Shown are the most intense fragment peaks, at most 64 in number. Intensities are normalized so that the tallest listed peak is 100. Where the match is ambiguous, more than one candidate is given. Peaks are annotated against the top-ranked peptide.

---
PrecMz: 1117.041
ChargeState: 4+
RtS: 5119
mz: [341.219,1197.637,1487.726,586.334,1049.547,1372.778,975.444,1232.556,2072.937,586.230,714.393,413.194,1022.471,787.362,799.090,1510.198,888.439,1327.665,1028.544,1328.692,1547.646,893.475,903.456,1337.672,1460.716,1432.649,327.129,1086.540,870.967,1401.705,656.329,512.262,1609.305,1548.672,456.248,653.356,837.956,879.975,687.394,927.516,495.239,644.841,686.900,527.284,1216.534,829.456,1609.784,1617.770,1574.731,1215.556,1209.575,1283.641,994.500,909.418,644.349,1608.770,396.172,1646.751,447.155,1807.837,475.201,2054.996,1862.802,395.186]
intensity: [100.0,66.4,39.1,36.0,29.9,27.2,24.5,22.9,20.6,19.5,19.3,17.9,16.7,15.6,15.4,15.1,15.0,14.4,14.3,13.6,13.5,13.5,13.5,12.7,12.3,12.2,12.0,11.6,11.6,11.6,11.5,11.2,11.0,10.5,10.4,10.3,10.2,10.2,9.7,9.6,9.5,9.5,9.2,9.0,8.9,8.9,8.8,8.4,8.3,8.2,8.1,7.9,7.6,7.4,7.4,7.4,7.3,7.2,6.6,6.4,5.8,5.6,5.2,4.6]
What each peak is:
ion	m/z
y3 +PKP	341.219
y4 +D	456.248
y5 +A	527.284
y6 +E	656.329
y7 +M	787.362
y9 +ST	975.444
y11 +QE	1232.556
y13 +EA	1432.649
y14 +D	1547.646
y15 +V	1646.751
y17 +SE	1862.802
b3 +QFH	413.194
b4 +V	512.262
b11++	653.356
b14++ +LQQ	837.956
y22-H2O++	1215.556
b3-H2O	395.186
b3-NH3	396.172
b4-NH3	495.239
b11-H2O++	644.349
b11-NH3++	644.841
b15-NH3++	879.975
b24-NH3++	1401.705
b28-NH3++	1608.770
int(MEAD)	447.155
Possible sequences:
1. QFHVLLSTIHELQQTLENDDKLSEVDEAQESTMEADPKP	90%
Mods: none | Chemical formula: C191H302N50O71S | Calculated mass: 4464.1279 Da | Explained intensity: 38% | Bond coverage: 15 of 38 | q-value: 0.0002 | Protein: THO complex subunit 7 homolog (Thoc7, Q7TMY4) | Species: Mus musculus | Precursor neutral mass: 4464.135 Da

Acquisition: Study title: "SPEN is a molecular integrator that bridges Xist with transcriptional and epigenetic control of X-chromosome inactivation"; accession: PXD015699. The sample is from Mus musculus. Sample conditions: material: nuclear extract; extract: GFP-trap immunoprecipitate. Proteins were subjected to digestion with trypsin. Instrument: Q Exactive HF-X; fragmentation: HCD.